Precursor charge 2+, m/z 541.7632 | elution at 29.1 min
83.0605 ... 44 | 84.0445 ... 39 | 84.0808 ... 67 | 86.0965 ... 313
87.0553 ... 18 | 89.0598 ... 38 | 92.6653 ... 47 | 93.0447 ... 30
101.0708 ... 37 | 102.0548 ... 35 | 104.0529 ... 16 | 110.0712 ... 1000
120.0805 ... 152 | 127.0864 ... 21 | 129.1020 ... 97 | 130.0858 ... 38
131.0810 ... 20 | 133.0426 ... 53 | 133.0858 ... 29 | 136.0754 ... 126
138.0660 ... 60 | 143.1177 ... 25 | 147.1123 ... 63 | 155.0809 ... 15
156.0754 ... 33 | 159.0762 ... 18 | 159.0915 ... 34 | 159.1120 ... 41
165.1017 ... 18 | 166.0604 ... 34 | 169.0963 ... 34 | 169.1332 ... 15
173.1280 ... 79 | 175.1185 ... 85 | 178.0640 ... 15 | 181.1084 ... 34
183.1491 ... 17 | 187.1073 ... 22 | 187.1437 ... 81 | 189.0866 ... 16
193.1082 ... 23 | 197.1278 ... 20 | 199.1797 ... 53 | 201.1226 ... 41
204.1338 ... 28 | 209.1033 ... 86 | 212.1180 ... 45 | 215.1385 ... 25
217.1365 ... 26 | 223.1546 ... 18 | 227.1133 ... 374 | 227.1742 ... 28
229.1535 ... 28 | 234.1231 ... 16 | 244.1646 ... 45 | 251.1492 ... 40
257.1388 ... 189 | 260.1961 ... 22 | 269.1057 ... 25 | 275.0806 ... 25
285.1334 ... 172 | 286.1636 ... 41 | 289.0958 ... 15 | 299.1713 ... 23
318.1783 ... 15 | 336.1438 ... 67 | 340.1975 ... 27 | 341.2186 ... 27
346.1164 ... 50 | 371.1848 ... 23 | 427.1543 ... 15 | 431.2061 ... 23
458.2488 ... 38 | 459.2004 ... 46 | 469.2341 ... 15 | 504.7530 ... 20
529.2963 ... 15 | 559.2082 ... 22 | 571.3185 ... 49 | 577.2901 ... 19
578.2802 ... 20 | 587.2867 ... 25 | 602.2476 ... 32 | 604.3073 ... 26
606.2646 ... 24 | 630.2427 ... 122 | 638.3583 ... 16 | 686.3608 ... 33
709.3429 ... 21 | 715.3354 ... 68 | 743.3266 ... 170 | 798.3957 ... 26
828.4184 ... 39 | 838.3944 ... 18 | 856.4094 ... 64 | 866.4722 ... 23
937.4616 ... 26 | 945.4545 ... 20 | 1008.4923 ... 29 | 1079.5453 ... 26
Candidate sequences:
- HFC[+57.0215]GGALIHA, 0.99
Modified residues: carbamidomethylation on C3 | Chemical formula: C48H71N15O12S | Explained intensity: 57% | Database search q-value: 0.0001 | Measured neutral mass: 1081.512 Da | Cleavage: one end was not made by the enzyme | Stretches of unproven order: H9-A10
Peak labels:
110.0712  imm H
227.1133  y2
86.0965  imm L/I
257.1388  a2
285.1334  b2
743.3266  b7
120.0805  imm F
630.2427  b6
209.1033  y2-H2O
715.3354  a7
856.4094  b8
199.1797  int(LI-CO)
133.0426  imm C(cam)
346.1164  int(C[+57.0215]GGA)
251.1492  int(IH)
828.4184  a8
602.2476  a6
227.1742  int(LI)
340.1975  y3
798.3957  y8
275.0806  int(C[+57.0215]GG)
299.1713  int(GGAL)
559.2082  b5
945.4545  y9
223.1546  int(IH-CO)
838.3944  b8-H2O
638.3583  y7
427.1543  b3-H2O

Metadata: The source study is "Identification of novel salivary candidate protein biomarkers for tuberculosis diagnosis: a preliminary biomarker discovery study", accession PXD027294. Sampled organism(s): Homo sapiens. Salivary proteins methanol/chloroform precipitated, FASP trypsin digestion, C18 desalting; nanoLC C18 (60 min 6-40% acetonitrile gradient) on Q Exactive Orbitrap, top-10 data-dependent acquisition, positive mode. Recorded for this sample: material: saliva. Digestion enzyme: trypsin. The peptide ions were fragmented by HCD; the mass spectrometer was Q Exactive.